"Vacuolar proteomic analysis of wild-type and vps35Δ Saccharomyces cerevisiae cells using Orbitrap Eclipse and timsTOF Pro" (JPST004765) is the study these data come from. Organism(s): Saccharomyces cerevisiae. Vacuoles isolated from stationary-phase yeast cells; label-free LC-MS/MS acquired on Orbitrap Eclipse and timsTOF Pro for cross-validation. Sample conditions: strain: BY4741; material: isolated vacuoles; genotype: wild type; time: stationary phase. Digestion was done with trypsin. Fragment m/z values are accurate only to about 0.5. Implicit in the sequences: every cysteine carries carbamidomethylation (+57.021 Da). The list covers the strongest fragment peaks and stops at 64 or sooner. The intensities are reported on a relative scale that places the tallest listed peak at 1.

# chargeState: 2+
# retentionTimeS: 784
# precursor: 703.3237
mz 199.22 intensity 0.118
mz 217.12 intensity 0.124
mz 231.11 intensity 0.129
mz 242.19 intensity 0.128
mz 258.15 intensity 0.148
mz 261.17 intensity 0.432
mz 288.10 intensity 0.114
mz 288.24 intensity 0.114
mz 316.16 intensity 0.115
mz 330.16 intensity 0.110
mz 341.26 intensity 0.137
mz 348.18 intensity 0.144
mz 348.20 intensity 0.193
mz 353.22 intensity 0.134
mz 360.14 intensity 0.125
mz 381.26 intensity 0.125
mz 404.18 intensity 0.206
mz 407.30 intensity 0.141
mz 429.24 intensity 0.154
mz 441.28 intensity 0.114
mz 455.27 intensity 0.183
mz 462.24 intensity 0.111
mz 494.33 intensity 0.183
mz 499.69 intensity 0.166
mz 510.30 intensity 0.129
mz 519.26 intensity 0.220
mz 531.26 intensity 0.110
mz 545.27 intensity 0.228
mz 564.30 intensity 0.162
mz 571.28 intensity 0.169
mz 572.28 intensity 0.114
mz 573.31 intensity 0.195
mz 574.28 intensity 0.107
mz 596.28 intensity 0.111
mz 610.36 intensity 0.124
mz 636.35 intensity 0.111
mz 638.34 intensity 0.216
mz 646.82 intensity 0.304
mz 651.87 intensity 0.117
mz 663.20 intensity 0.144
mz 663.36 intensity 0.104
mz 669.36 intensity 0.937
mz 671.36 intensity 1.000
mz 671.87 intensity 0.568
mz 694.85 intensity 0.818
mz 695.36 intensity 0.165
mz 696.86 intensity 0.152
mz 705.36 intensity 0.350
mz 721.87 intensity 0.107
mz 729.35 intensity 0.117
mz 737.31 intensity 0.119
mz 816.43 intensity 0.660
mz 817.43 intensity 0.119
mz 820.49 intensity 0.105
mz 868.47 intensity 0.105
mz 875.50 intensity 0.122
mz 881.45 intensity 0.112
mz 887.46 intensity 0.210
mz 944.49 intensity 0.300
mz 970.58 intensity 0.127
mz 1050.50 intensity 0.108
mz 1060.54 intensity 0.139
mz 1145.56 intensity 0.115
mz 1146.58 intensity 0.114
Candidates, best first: {"M[Oxidation]ISNGAFGSGSFSK": 0.99}
PTMs: oxidation on M1; Chemical formula: C60H92N16O21S; Theoretical neutral mass: 1404.6344 Da; Error: -1.1 ppm; Share of listed intensity explained: 31%; Bonds covered: 8 of 13; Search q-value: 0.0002; Source protein: Non-classical export protein 2 (NCE102, Q12207); Protein positions: 145-158; Taxon: Saccharomyces cerevisiae; Observed mass: 1404.633 Da
Annotated peaks: [(217.12, "y2-NH3"), (261.17, "b2"), (330.16, "b3-H2O"), (348.20, "b3"), (381.26, "y3"), (462.24, "b4"), (519.26, "b5"), (573.31, "b6-NH3"), (669.36, "y7"), (737.31, "b7"), (816.43, "y8"), (817.43, "y8 isotope"), (881.45, "b9"), (887.46, "y9"), (944.49, "y10"), (1145.56, "y12")]